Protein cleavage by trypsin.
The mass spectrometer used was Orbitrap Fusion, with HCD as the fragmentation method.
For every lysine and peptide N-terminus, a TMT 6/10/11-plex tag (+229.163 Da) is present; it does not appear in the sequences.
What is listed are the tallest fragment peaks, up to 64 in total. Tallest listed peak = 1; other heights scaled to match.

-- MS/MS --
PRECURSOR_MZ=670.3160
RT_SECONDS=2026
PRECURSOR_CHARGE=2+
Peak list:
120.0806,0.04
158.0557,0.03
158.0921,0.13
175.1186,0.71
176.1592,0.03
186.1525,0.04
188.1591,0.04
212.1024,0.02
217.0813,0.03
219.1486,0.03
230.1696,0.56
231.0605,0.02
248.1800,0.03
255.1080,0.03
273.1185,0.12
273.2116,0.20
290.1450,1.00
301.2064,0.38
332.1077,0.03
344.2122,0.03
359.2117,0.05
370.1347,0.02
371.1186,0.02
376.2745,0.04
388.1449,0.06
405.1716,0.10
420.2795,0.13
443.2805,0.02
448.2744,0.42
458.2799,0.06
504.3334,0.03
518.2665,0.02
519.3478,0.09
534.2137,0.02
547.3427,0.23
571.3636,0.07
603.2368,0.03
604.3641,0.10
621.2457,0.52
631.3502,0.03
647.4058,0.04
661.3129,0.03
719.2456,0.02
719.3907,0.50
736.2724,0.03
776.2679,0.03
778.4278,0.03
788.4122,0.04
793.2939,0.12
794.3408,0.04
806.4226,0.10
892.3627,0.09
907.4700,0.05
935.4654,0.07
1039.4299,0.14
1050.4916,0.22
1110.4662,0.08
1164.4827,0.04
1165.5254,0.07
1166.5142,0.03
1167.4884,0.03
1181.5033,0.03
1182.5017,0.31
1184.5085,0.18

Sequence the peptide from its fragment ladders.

Neutral mass 1338.617 Da (precursor m/z 670.3160, 2+).

y ladder (C-terminus first), start = water + proton (19.018):
y1 175.1186: +156.1008 = R
y2 290.1450: +115.0264 = D
y3 405.1716: +115.0266 = D
y4 534.2137: +129.0421 = E
y5 621.2457: +87.0320 = S
y6 736.2724: +115.0267 = D
y7 793.2939: +57.0215 = G
y8 892.3627: +99.0688 = V
y9 1039.4299: +147.0672 = F
The last y ion falls 300.19 short of MH+, which corresponds to A with the terminal +229.16

b series read N-terminus first; origin at a proton (1.007):
b1 301.2064: +300.1991 = A with the terminal +229.16
b2 448.2744: +147.0680 = F
b3 547.3427: +99.0683 = V
b4 604.3641: +57.0214 = G
b5 719.3907: +115.0266 = D
b6 806.4226: +87.0319 = S
b7 935.4654: +129.0428 = E
b8 1050.4916: +115.0262 = D
b9 1165.5254: +115.0338 = D
Whole peptide (MH+, less water) minus the last b ion: 156.09 = R

For the matched peptide, AFVGDSEDDR, the calculated mass is 1338.625 Da.

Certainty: 99%
Annotation:
ion	m/z
y1	175.12
y2	290.15
y3	405.17
y4	534.21
y5	621.25
y6	736.27
y7	793.29
y8	892.36
y9	1039.43
b1	301.21
b2	448.27
b3	547.34
b4	604.36
b5	719.39
b6	806.42
b7	935.47
b8	1050.49
b9	1165.53
y1-NH3	158.09
y2-NH3	273.12
y3-NH3	388.14
y5-H2O	603.24
y6-NH3	719.25
y7-NH3	776.27
b6-H2O	788.41
a1	273.21
a2	420.28
a3	519.35
a6	778.43
a7	907.47
precursor-H2O^2	661.31
internal SE	217.08
internal DD	231.06
internal DSE	332.11
F immonium	120.08
intact tag	230.17